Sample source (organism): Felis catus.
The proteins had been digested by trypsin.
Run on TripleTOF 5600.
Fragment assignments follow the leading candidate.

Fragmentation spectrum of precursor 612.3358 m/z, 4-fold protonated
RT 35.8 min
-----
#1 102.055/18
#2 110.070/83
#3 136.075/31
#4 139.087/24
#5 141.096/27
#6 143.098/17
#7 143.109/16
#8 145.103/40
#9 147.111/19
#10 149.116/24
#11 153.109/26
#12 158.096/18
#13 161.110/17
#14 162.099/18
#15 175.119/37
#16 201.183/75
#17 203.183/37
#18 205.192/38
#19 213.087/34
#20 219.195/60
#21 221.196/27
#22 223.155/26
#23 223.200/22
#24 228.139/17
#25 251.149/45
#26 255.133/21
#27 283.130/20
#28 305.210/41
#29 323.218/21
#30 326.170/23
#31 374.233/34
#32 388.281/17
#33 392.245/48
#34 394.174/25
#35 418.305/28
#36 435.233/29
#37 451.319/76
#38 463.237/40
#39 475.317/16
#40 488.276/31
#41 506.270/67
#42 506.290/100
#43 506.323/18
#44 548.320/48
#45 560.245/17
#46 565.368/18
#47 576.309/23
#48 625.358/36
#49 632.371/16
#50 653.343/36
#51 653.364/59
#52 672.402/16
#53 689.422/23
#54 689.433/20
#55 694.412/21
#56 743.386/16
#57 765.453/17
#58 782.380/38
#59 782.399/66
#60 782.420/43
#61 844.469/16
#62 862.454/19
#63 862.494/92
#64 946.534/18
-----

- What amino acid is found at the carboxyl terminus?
  K (lysine).

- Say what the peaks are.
  506.290 [b2], 862.494 [y5], 110.070 [immonium H], 451.319 [y1], 782.399 [b4], 653.364 [b3], 392.245 [b1], 625.358 [a3], 488.276 [b2-H2O], 326.170 [internal PDL], 694.412 [y3], 102.055 [immonium E], 565.368 [y2], 765.453 [y4], 844.469 [y5-H2O]

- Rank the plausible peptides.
  (+304.21)-SNFELNPDLHLPAENK(+304.21) (99%)

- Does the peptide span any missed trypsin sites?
  None were missed.

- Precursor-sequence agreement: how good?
  Calculation gives m/z 612.3351, hence an error of +1.1 ppm.